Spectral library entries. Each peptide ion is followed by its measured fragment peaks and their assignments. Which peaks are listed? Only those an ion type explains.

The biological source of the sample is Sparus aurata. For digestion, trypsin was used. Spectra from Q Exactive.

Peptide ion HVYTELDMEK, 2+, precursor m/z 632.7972
    88.04|1062 = imm(D)
    102.05|1992 = imm(E)
    104.05|1837 = imm(M)
    110.07|9193 = imm(H)
    129.10|2751 = y1-H2O
    130.09|2420 = y1-NH3
    136.07|1905 = imm(Y)
    147.11|3552 = y1
    209.14|9999 = a2
    231.10|842 = internal-TE
    237.13|5805 = b2
    258.14|1086 = y2-H2O
    261.09|634 = internal-ME
    276.15|806 = y2
    382.18|1055 = b3-H2O
    394.16|449 = internal-YTE
    400.19|496 = b3
    407.19|1620 = y3
    522.22|939 = y4
    630.28|547 = b5
    635.30|714 = y5
    743.36|597 = b6
    764.34|507 = y6
    858.39|1687 = b7
    865.39|912 = y7
    1028.45|4177 = y8
    1127.52|936 = y9
Confidence: very strong, 99%

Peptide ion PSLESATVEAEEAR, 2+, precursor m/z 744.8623
    157.10|3044 = a2
    167.08|3772 = b2-H2O
    173.13|2632 = internal-SL-CO
    175.12|3847 = y1
    185.09|6484 = b2
    201.12|2956 = internal-SL
    215.14|1063 = internal-LE-CO
    243.13|1081 = internal-LE
    246.15|2600 = y2
    280.16|3640 = b3-H2O
    298.17|2430 = b3
    330.16|1178 = internal-SLE
    375.20|1609 = y3
    399.22|1612 = a4
    427.22|3152 = b4
    514.25|1001 = b5
    575.28|2243 = y5
    668.32|1300 = b7-H2O
    704.32|4213 = y6
    803.38|4367 = y7
    904.43|7016 = y8
    975.47|4438 = y9
    1044.49|1031 = y10-H2O
    1062.50|9999 = y10
    1191.54|5312 = y11
    1304.62|2680 = y12
    1391.66|3257 = y13
Confidence: very strong, 99%

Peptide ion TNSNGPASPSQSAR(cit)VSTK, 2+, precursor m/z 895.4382
    129.10|848 = y1-H2O
    147.11|1042 = y1
    216.10|3110 = b2
    335.19|4267 = y3
    434.26|3466 = y4
    735.36|1145 = y15-H2O²⁺
    749.41|1316 = y7
    1044.53|3342 = y10-NH3
    1061.55|9999 = y10
    1148.59|3549 = y11
    1316.67|1739 = y13
    1373.70|1351 = y14
Confidence: strong, 90%

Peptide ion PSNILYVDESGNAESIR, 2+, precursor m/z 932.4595
    136.07|1276 = imm(Y)
    157.10|831 = a2
    173.13|475 = internal-SI-CO
    175.12|2303 = y1
    183.11|435 = internal-SI-H2O
    185.09|1048 = b2
    200.14|1534 = internal-NI-CO
    201.12|579 = internal-SI
    202.08|748 = internal-SN
    228.13|880 = internal-NI
    277.15|606 = internal-LY
    281.12|2539 = b3-H2O
    299.13|9779 = b3
    315.17|893 = internal-SNI
    341.22|751 = internal-NIL
    375.23|1199 = y3
    384.22|6440 = a4
    394.21|581 = b4-H2O
    395.19|601 = b4-NH3
    412.22|8056 = b4
    497.31|1827 = a5
    504.28|506 = y4
    508.28|1117 = b5-NH3
    525.30|3274 = b5
    660.37|833 = a6
    671.34|740 = b6-NH3
    688.36|1748 = b6
    746.37|1322 = y7
    833.41|2322 = y8
    944.43|477 = y9-H2O
    962.45|4272 = y9
    1077.48|6752 = y10
    1176.54|7812 = y11
    1339.61|9999 = y12
    1452.69|6454 = y13
    1565.77|973 = y14
Confidence: very strong, 99%